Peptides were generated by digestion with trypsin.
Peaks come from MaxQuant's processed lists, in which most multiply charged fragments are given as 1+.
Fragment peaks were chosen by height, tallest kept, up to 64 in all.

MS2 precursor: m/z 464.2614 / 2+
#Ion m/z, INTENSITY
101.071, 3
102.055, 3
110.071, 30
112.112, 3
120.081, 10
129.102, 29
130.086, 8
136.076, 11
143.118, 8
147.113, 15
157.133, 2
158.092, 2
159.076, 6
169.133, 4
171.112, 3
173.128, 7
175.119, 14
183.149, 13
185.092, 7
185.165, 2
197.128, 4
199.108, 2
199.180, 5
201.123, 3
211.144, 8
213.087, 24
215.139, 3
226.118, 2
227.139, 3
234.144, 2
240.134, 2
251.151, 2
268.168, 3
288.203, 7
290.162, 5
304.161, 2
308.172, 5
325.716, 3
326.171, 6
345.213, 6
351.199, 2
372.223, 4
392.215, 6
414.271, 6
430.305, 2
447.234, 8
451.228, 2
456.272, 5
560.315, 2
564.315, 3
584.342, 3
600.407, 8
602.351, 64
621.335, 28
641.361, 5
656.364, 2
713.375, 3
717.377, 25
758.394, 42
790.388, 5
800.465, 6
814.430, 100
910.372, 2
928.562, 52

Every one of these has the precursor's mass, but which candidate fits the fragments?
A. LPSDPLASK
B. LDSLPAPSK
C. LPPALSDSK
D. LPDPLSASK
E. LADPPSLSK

Pick D, LPDPLSASK. Matched ions (b and y): 5 for A, 3 for B, 5 for C, 8 for D and 3 for E.

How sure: confident
Peak labels:
ion	m/z
y1-H2O	129.10
y1-NH3	130.09
y1	147.11
a2	183.15
b2	211.14
y2	234.14
b3	326.17
y4	392.22
y6-H2O	584.34
y6	602.35
y7	717.38
y8	814.43